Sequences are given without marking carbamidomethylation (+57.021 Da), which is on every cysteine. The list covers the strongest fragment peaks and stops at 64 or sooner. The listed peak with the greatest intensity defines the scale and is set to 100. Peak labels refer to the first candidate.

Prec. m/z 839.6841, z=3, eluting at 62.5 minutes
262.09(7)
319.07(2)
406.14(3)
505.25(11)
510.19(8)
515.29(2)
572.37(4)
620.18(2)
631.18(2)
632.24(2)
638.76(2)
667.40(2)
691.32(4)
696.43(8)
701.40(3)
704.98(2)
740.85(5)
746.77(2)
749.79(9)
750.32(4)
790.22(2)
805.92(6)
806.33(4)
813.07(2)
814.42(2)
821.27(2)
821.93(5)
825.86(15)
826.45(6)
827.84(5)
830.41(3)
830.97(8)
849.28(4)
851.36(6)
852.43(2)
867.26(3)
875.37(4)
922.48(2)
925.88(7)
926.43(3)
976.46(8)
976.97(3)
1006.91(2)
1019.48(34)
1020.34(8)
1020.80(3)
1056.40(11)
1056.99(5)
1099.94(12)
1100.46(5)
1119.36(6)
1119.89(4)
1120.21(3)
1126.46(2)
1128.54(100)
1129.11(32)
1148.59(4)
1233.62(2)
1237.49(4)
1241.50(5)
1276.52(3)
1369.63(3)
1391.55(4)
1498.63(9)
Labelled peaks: 262.09 is b2+; 319.07 is b3+; 406.14 is b4+; 505.25 is y4+; 510.19 is y9++; 620.18 is y5+; 638.76 is y11++; 691.32 is y6+; 696.43 is y12++; 740.85 is b13-H2O++; 749.79 is b13++; 825.86 is y14++; 849.28 is b8-H2O+; 851.36 is y7+; 852.43 is y7+ 13C; 867.26 is b8+; 875.37 is y15++; 922.48 is y8+; 925.88 is y16++; 976.46 is y17++; 1006.91 is b18++; 1019.48 is y9+; 1020.34 is y9+ 13C; 1056.40 is y18++; 1099.94 is y19++ or b19++; 1126.46 is b10+; 1128.54 is y20++; 1148.59 is y10+; 1241.50 is b11+; 1276.52 is y11+; 1369.63 is b12+; 1391.55 is y12+; 1498.63 is b13+
Proposed peptide: TCGSCTTVCVDKEPACADWATK, 99%
Modifications: only the fixed ones | Molecular formula: C101H161N29O38S4 | Theoretical neutral mass: 2516.0440 Da | Precursor mass error: -5.4 ppm | Bond coverage: 16 of 21 | Species: Prymnesium parvum | Precursor neutral mass: 2516.030 Da

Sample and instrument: The sample was sourced from Prymnesium parvum. Conditions of this sample: strain: 12B1; material: lyophilized cell pellet; extract: tryptic peptides (urea/SDS lysate). The enzyme used for digestion was trypsin. Spectra from Orbitrap Fusion, fragmentation method CID. Fragment masses are of low resolution, good to about 0.5 m/z.